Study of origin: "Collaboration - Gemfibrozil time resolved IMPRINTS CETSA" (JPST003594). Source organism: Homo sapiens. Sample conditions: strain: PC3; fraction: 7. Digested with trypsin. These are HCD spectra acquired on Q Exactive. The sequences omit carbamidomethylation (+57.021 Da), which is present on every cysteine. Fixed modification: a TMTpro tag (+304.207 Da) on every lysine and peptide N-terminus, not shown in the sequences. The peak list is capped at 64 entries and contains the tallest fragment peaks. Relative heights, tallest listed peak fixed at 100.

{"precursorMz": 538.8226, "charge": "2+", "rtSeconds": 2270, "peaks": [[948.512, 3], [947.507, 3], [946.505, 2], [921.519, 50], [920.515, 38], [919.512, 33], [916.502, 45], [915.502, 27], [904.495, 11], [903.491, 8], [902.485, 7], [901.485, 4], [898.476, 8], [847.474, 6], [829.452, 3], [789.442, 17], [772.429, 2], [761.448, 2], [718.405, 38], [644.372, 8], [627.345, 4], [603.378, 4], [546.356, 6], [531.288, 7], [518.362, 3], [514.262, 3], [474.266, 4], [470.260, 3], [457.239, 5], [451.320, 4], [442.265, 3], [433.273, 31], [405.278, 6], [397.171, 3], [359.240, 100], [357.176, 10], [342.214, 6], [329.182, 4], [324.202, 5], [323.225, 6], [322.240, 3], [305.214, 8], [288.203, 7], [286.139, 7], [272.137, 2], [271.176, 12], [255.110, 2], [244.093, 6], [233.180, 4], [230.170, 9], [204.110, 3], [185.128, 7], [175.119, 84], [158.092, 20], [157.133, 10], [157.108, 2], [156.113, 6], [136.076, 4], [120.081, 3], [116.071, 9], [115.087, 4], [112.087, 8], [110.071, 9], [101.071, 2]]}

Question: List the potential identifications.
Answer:
#1 QIGDALR (confidence 98%)

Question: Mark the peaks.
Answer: 359.240: y(3); 175.119: y(1); 718.405: b(4); 433.273: b(1); 158.092: y(1)-NH3; 789.442: b(5); 271.176: y(2)-NH3; 357.176: internal IGDA; 157.133: internal AL-CO; 305.214: intact tag; 644.372: y(6); 112.087: imm R-NH3; 288.203: y(2); 185.128: internal AL; 531.288: y(5); 286.139: internal IGD; 405.278: a(1); 244.093: internal GDA; 546.356: b(2); 342.214: y(3)-NH3; 457.239: y(4)-NH3; 474.266: y(4); 627.345: y(6)-NH3; 603.378: b(3); 514.262: y(5)-NH3; 518.362: a(2); 761.448: a(5); 101.071: imm Q; 157.108: y(1)-H2O

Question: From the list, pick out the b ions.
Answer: b1, b2, b3, b4 and b5.

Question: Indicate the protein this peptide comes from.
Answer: Alpha-aminoadipic semialdehyde dehydrogenase (ALDH7A1, P49419), residues 116 to 122; number of other genes with the same peptide: 1.